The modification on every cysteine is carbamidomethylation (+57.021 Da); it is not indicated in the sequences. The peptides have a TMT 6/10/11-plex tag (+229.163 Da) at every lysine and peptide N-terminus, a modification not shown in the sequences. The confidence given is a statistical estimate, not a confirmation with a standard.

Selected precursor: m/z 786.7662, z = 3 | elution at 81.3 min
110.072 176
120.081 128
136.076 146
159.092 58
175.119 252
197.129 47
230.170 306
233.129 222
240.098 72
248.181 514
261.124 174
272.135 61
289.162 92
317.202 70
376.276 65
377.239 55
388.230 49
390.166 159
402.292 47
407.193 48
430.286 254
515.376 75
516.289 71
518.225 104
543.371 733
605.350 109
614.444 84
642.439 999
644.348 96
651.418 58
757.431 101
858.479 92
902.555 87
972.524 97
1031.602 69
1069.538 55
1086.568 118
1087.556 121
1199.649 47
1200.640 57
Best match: SLLVPYEQLNNTLQQVNR (prob. 0.99)
Modifications: only the fixed ones
Monoisotopic mass: 2357.2906 Da
Error: -5.9 ppm
Share of listed intensity explained: 76%
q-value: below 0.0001
Precursor neutral mass: 2357.277 Da
Order not fixed by the main ion series: P5-Y6
Peak annotations: [(175.119, "y1"), (289.162, "y2"), (388.230, "y3"), (516.289, "y4"), (644.348, "y5"), (757.431, "y6"), (858.479, "y7"), (972.524, "y8"), (1086.568, "y9"), (1199.649, "y10"), (317.202, "b1"), (430.286, "b2"), (543.371, "b3"), (642.439, "b4"), (902.555, "b6"), (1031.602, "b7"), (272.135, "y2-NH3"), (1069.538, "y9-NH3"), (402.292, "a2"), (515.376, "a3"), (614.444, "a4"), (197.129, "internal VP"), (233.129, "internal PY-CO"), (261.124, "internal PY"), (390.166, "internal PYE"), (518.225, "internal PYEQ"), (136.076, "imm. Y"), (230.170, "tag ion")]

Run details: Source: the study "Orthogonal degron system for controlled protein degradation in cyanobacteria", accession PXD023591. The biological source of the sample is Synechococcus elongatus PCC 7942 = FACHB-805. The sample: strain: PCC 7942; method: TMT labelling, nanoLC-MS/MS Q Exactive HF-X, HCD DDA; mixed conditions: uninduced, 2 h induced, 4 h induced degron system (3 replicates each). Proteins were subjected to digestion with trypsin.